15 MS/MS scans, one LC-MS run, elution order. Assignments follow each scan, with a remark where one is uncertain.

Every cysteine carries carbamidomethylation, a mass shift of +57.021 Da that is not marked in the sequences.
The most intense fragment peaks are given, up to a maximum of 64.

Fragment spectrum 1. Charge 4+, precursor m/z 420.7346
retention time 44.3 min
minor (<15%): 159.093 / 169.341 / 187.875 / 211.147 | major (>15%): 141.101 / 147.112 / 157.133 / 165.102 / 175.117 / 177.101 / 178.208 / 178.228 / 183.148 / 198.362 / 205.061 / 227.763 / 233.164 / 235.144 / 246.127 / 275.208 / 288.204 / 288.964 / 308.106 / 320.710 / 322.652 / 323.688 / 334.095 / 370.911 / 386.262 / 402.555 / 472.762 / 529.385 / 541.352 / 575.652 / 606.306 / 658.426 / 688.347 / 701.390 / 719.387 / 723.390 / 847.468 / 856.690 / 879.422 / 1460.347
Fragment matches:
- y1, 147.112
- y2, 275.208
- y5, 606.306
- y6, 719.387
- y7, 879.422
- b4, 541.352
- y6-18, 701.390
- b7-17^2, 472.762
Sequence: K(gg)KAVLFCLSEDKK - favoured, 70%; KK(gg)AVLFCLSEDKK - outside chance, 25%
Positional isomers that this scan does not fully resolve.
Precursor neutral mass: 1678.909 Da

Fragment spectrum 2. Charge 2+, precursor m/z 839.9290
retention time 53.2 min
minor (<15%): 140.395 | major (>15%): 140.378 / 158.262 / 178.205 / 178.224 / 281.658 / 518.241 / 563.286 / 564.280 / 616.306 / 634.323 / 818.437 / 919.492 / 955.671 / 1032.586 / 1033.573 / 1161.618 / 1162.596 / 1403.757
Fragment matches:
- y5, 563.286
- y6, 634.323
- y8, 818.437
- y9, 919.492
- y11, 1161.618
- y12, 1403.757
- b3, 518.241
- y6-18, 616.306
Sequence: M(ox)QK(gg)EITALAPSTMK - secure, 99%
Mods: oxidation on M1 and a diglycine remnant of ubiquitin on K3
Precursor neutral mass: 1677.843 Da

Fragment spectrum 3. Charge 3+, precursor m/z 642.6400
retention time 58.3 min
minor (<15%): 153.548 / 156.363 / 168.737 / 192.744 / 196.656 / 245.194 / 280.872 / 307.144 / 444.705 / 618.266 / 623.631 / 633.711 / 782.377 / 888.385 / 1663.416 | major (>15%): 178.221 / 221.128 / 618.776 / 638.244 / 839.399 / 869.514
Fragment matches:
- y2, 307.144
- y5, 638.244
- y7, 888.385
- y10^2, 618.266
- y13^2, 839.399
- a2, 221.128
Sequence: TFK(gg)TVFAEHISDECK - probable, 90%
Mods: a diglycine remnant of ubiquitin on K3
Precursor neutral mass: 1924.898 Da

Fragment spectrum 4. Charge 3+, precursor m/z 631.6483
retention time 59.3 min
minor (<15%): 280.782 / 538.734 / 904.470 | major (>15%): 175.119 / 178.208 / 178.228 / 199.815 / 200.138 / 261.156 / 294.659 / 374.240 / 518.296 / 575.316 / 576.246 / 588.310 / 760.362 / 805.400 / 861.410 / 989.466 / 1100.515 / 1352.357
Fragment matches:
- y1, 175.119
- y6, 588.310
- y6^2, 294.659
- y8, 760.362
- y9, 861.410
- y10, 989.466
- b6, 805.400
- b7, 904.470
- a2, 200.138
Sequence: NIK(gg)GFMVQTGDPTGTGR - probable, 90%
Mods: a diglycine remnant of ubiquitin on K3
Precursor neutral mass: 1891.923 Da

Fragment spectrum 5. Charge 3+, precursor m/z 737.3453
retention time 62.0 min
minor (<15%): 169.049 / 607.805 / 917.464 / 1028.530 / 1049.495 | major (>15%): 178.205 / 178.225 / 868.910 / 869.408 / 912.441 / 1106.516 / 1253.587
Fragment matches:
- y8, 1049.495
- y9, 1106.516
- y10, 1253.587
- y15^2, 868.910
- y16^2, 912.441
- y15^2 iso1, 869.408
Sequence: GSLESPATDVFGSTEEGEK(gg)R - probable, 90%
Mods: a diglycine remnant of ubiquitin on K19
Precursor neutral mass: 2209.014 Da

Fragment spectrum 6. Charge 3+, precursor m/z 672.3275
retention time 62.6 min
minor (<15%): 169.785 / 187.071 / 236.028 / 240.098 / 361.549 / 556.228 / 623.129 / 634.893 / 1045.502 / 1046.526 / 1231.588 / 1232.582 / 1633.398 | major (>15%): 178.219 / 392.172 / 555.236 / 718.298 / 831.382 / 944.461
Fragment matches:
- y3, 392.172
- y4, 555.236
- y5, 718.298
- y6, 831.382
- y7, 944.461
- y8, 1045.502
- y10, 1231.588
- b2-17, 240.098
- internal GE, 187.071
- y10 iso1, 1232.582
Sequence: QQGK(gg)EVGETLLYYGCR - probable, 90%
Mods: a diglycine remnant of ubiquitin on K4
Precursor neutral mass: 2013.961 Da

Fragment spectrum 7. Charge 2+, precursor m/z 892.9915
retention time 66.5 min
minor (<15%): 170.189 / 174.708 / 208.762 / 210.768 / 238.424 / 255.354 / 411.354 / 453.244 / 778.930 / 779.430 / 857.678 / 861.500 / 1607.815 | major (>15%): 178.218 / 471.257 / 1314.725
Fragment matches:
- y9, 861.500
- y13, 1314.725
- y14^2, 778.930
- b3, 471.257
- b3-18, 453.244
- y14^2 iso1, 779.430
Sequence: DLK(gg)PENILVTSGGTVK - uncertain, 60%
Precursor neutral mass: 1783.968 Da

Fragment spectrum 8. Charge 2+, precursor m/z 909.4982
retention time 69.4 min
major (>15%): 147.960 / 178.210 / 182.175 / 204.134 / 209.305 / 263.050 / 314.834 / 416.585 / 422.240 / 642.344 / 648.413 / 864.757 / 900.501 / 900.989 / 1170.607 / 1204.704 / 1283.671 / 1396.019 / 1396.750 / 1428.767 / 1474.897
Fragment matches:
- y2, 204.134
- y4, 422.240
- y6, 648.413
- y11, 1204.704
- y13, 1428.767
- b9, 1170.607
- b10, 1283.671
- b10^2, 642.344
- b11, 1396.750
- prec-18^2, 900.501
- prec-17^2, 900.989
Sequence: FK(gg)SHTDQLVLIFAGK - probable, 90%
Mods: a diglycine remnant of ubiquitin on K2
Precursor neutral mass: 1816.982 Da

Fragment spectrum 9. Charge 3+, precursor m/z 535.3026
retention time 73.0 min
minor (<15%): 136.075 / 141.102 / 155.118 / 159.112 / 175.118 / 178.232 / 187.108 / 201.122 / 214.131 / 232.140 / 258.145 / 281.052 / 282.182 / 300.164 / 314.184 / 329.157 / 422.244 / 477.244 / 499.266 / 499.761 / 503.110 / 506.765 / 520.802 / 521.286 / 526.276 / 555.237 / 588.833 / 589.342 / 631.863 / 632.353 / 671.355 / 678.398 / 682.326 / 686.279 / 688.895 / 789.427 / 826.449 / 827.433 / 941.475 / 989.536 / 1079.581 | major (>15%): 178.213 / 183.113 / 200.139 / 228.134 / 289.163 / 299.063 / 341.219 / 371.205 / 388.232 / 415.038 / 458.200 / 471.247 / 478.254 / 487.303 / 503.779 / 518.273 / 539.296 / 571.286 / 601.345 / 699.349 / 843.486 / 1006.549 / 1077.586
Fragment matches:
- y1, 175.118
- y2, 232.140
- y3, 289.163
- y4, 388.232
- y5, 487.303
- y6, 601.345
- y7, 843.486
- y7^2, 422.244
- y8, 1006.549
- y8^2, 503.779
- y9, 1077.586
- y9^2, 539.296
- y10^2, 588.833
- y11^2, 632.353
- y12^2, 688.895
- b2, 228.134
- b3, 341.219
- y2-18, 214.131
- y4-17, 371.205
- y7-17, 826.449
- y8-17, 989.536
- a2, 200.139
- internal SV-28, 159.112
- internal LS-18, 183.113
- internal SV, 187.108
- internal LS, 201.122
- internal SVA, 258.145
- internal AYK(gg), 477.244
- immonium Y, 136.075
Sequence: NLLSVAYK(gg)NVVGGR - secure, 99%
Mods: a diglycine remnant of ubiquitin on K8
Precursor neutral mass: 1602.886 Da

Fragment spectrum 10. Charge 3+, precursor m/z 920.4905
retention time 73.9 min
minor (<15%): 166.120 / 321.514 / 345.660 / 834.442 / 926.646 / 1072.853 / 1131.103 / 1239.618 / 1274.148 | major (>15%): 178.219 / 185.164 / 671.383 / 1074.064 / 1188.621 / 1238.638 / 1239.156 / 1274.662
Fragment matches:
- y6, 671.383
- y7, 834.442
- y17^2, 1074.064
- y20^2, 1238.638
- y21^2, 1274.148
- a2, 185.164
Sequence: VIATDINESK(gg)LQELEKYPGIQTR - uncertain, 45%; VIATDINESKLQELEK(gg)YPGIQTR - outside chance, 15%
Positional isomers that this scan does not fully resolve.
Precursor neutral mass: 2758.450 Da

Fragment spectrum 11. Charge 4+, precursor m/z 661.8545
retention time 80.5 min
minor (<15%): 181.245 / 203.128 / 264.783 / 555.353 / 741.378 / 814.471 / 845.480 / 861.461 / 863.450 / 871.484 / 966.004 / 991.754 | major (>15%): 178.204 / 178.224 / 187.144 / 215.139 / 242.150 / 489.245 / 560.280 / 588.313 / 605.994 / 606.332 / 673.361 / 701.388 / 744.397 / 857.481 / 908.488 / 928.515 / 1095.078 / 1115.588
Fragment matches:
- y5, 588.313
- y6, 701.388
- y7, 814.471
- y14^2, 908.488
- y14^3, 605.994
- y15^2, 966.004
- b2, 215.139
- y11-17^2, 673.361
- a2, 187.144
- y14^3 iso1, 606.332
Sequence: LTELGTVDPK(gg)NKYQELINDIAR - uncertain, 60%; LTELGTVDPKNK(gg)YQELINDIAR - outside chance, 30%
Positional isomers that this scan does not fully resolve.
Precursor neutral mass: 2643.389 Da

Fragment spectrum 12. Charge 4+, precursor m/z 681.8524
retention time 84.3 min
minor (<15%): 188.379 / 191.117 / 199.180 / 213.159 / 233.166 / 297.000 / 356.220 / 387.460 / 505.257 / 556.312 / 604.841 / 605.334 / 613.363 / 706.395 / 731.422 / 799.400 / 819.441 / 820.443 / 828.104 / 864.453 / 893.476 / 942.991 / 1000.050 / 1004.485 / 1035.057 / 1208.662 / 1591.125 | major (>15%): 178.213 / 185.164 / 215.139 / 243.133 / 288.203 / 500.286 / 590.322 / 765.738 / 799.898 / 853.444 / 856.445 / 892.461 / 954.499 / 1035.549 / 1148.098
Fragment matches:
- y2, 288.203
- y4, 500.286
- y5, 613.363
- y12^2, 820.443
- y14^2, 892.461
- y15^2, 942.991
- y17^2, 1035.057
- y19^2, 1148.098
- y19^3, 765.738
- b2, 213.159
- a2, 185.164
Sequence: VLGCPEALTGSYKSMFQK(gg)LPDIR - uncertain, 55%; VLGCPEALTGSYK(gg)SMFQKLPDIR - outside chance, 35%
Positional isomers that this scan does not fully resolve.
Precursor neutral mass: 2723.380 Da

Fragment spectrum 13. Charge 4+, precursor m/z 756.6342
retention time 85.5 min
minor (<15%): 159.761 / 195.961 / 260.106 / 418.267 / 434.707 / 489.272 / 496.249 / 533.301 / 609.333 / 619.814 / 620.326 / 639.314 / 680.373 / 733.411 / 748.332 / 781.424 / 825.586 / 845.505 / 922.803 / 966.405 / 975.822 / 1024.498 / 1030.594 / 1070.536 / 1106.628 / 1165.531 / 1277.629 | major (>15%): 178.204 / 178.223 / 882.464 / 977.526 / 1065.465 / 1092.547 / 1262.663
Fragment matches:
- y4, 418.267
- y5, 533.301
- y7, 733.411
- y9, 977.526
- y9^2, 489.272
- y10, 1092.547
- y12, 1262.663
- b2, 260.106
- b9, 966.405
- b10, 1065.465
- b12, 1277.629
- b12^2, 639.314
Sequence: VCGDSDKGFVVINQK(gg)GIDPFSLDALSK - probable, 90%
Mods: a diglycine remnant of ubiquitin on K15
Precursor neutral mass: 3022.508 Da

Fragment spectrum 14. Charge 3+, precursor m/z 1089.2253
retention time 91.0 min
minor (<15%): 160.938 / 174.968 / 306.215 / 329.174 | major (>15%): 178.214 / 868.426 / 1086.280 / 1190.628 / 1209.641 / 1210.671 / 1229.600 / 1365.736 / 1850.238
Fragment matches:
- y7, 868.426
- y9, 1209.641
- y11, 1365.736
- b23-18^2, 1190.628
Sequence: VIM(ox)GEEVEPVGLMTGSGVVGVK(gg)VPQFSFSR - outside chance, 30%; VIMGEEVEPVGLM(ox)TGSGVVGVK(gg)VPQFSFSR - outside chance, 30%
Positional isomers that this scan does not fully resolve.
Precursor neutral mass: 3264.654 Da

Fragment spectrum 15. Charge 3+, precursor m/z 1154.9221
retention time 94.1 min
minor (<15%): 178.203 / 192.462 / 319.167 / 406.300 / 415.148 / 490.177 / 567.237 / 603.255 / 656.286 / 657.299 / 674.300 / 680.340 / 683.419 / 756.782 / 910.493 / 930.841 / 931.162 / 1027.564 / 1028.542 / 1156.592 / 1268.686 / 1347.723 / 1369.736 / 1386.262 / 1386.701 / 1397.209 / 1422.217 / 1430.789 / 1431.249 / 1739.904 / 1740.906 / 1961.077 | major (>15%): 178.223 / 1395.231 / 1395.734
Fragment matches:
- y6, 683.419
- y9, 1027.564
- y11, 1268.686
- y12, 1369.736
- y24^2, 1395.231
- b5, 490.177
- b6, 603.255
- b7, 674.300
- y24-17^2, 1386.701
- y25-17^2, 1422.217
- b4-18, 415.148
- b7-18, 656.286
- internal PPALWD, 680.340
- y24^2 iso1, 1395.734
Sequence: ESDTGLAPPALWDLAADK(gg)QTLQSEQPLQVAR - uncertain, 60%
Precursor neutral mass: 3461.744 Da

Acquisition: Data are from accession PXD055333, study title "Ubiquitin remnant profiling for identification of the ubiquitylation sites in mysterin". Taxon: Homo sapiens. Recorded for this sample: strain: HEK293T; material: cells; genotype: mysterin RZ finger mutant (H4509A) overexpression; extract: K-ε-GG ubiquitin remnant peptide enrichment. Digestion of the proteins employed trypsin. Mass spectrometer: Orbitrap Fusion Lumos. Fragmentation method: HCD.